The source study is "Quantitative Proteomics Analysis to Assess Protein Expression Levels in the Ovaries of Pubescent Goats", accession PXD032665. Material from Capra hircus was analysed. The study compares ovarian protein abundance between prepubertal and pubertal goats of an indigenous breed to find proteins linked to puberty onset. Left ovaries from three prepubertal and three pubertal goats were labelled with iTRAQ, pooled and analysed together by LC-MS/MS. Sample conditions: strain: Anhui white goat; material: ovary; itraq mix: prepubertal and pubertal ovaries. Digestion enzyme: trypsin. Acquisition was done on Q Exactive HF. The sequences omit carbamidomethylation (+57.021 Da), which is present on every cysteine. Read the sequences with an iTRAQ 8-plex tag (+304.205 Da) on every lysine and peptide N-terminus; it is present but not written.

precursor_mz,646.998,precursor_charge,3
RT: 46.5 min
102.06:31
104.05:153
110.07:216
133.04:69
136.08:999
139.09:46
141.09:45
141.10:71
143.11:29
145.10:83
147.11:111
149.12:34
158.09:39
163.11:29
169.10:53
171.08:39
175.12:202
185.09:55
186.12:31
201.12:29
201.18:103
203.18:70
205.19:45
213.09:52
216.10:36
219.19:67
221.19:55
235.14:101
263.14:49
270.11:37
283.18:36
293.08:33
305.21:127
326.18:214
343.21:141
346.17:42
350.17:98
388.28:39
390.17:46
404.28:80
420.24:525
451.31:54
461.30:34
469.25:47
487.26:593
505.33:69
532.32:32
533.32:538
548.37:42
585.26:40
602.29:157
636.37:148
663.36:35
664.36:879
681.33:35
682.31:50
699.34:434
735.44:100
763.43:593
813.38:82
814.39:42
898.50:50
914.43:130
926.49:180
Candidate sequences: {"DLMVYVTNPDGSPAR": "99%"}
Calculated monoisotopic mass: 1937.9824 Da
Intensity explained: 79%
Backbone bonds with an ion: 12 of 14
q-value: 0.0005
Precursor neutral mass: 1937.972 Da
Peptide ends: one end was not made by the enzyme
Marked peaks: 104.05 = immonium M, 136.08 = immonium Y, 158.09 = y1-17, 169.10 = PA internal, 175.12 = y1, 185.09 = SP internal, 201.12 = VT internal, 213.09 = PD internal, 216.10 = TN internal, 235.14 = VY-28 internal, 263.14 = VY internal, 270.11 = PDG internal, 326.18 = y3-17, 343.21 = y3, 350.17 = y7^2+, 420.24 = b1, 469.25 = y5-18, 487.26 = y5, 505.33 = a2, 533.32 = b2, 585.26 = y6-17, 602.29 = y6, 636.37 = a3, 664.36 = b3, 681.33 = y7-18, 682.31 = y7-17, 699.34 = y7, 735.44 = a4, 763.43 = b4, 813.38 = y8, 898.50 = a5, 914.43 = y9, 926.49 = b5